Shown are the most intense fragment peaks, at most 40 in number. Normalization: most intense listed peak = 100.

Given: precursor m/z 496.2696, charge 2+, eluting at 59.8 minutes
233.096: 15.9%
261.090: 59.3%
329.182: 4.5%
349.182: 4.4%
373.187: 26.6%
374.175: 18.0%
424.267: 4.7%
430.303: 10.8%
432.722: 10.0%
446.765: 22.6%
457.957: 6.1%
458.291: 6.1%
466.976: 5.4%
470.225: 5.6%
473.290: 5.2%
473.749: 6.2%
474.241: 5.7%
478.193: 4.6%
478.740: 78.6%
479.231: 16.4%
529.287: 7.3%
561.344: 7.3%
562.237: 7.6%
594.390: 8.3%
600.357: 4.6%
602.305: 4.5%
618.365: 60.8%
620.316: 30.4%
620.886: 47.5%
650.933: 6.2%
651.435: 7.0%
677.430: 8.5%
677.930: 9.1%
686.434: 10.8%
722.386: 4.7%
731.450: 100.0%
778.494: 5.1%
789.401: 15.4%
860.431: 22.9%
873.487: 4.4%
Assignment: MEIGMKVAL
Certainty: near certain
Modified residues: none; Elemental formula: C43H78N10O12S2; Calculated monoisotopic mass: 990.5242 Da; Error: +0.4 ppm; Bonds covered: 6 of 8; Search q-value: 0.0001; Taxon: Homo sapiens; Neutral mass: 990.525 Da; Residues whose order the peaks leave open: M1-E2, K6-V7
Peak assignments:
233.096: 15.9% a(2)
261.090: 59.3% b(2)
329.182: 4.5% ?
349.182: 4.4% ?
373.187: 26.6% ?
374.175: 18.0% b(3)
424.267: 4.7% ?
430.303: 10.8% y(4)
432.722: 10.0% ?
446.765: 22.6% ?
457.957: 6.1% ?
458.291: 6.1% ?
466.976: 5.4% ?
470.225: 5.6% ?
473.290: 5.2% ?
473.749: 6.2% ?
474.241: 5.7% ?
478.193: 4.6% ?
478.740: 78.6% ?
479.231: 16.4% ?
529.287: 7.3% ?
561.344: 7.3% y(5)
562.237: 7.6% b(5)
594.390: 8.3% ?
600.357: 4.6% ?
602.305: 4.5% ?
618.365: 60.8% y(6)
620.316: 30.4% ?
620.886: 47.5% ?
650.933: 6.2% ?
651.435: 7.0% ?
677.430: 8.5% ?
677.930: 9.1% ?
686.434: 10.8% ?
722.386: 4.7% ?
731.450: 100.0% y(7)
778.494: 5.1% ?
789.401: 15.4% b(7)
860.431: 22.9% b(8)
873.487: 4.4% ?

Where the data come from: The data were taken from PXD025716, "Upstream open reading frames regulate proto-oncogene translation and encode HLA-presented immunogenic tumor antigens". Sample species: Homo sapiens. Conditions of this sample: material: CD34-enriched hematopoietic progenitor cells from mobilized blood; clinical group: benign (no hematological malignancy); extract: HLA class I peptides (W6/32 immunoaffinity); method: nano-LC-MS/MS, Orbitrap Fusion Lumos, CID, positive. Sample preparation did not include digestion with a protease. How were the ions fragmented? By CID.